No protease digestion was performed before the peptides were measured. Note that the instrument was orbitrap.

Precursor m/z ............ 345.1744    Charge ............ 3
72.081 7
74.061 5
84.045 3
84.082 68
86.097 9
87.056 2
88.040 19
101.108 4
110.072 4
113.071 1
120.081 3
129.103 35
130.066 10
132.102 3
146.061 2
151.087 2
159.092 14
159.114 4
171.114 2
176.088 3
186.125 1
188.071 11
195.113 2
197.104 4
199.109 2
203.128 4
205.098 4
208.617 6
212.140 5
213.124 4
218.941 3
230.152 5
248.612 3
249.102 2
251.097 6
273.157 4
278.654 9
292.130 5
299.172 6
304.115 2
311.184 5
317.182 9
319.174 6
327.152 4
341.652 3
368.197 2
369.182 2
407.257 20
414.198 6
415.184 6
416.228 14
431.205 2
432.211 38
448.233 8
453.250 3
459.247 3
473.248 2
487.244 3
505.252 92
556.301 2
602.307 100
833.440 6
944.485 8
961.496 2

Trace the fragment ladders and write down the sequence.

The precursor at m/z 345.1744 with charge 3+ has a neutral mass of 1032.501 Da.

We read the y series from the C-terminus, starting from water plus a proton (19.018):
y1 205.098: +186.080 = W
y2 292.130: +87.032 = S
y3 448.233: +156.103 = R
y4 505.252: +57.019 = G
y5 602.307: +97.055 = P
From: last y ion; to: whole peptide (MH+); difference: 431.20 = a gap, left open

We read the b series from the N-terminus, starting from a proton (1.007):
b2 230.152: +229.145 = a gap consistent with K + T
b3 317.182: +87.030 = S
b4 432.211: +115.029 = D

These steps get as far as [229.145 Da]SDPGRSW, leaving the gaps open.

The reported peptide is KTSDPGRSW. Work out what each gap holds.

229.145: KT, 229.143 by calculation
Total: 1032.499 Da calculated, 1032.501 Da from the precursor.

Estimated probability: 0.99
Peak annotations: y1 205.098 | y2 292.130 | y3 448.233 | y4 505.252 | y5 602.307 | b2 230.152 | b3 317.182 | b4 432.211 | y3-NH3 431.205 | y4-H2O 487.244 | b2-H2O 212.140 | b2-NH3 213.124 | b3-H2O 299.172 | b4-H2O 414.198 | b4-NH3 415.184 | a1 101.108 | int. TSD 304.115 | int. PGR 311.184 | imm(T) 74.061 | imm(K-NH3) 84.082 | imm(D) 88.040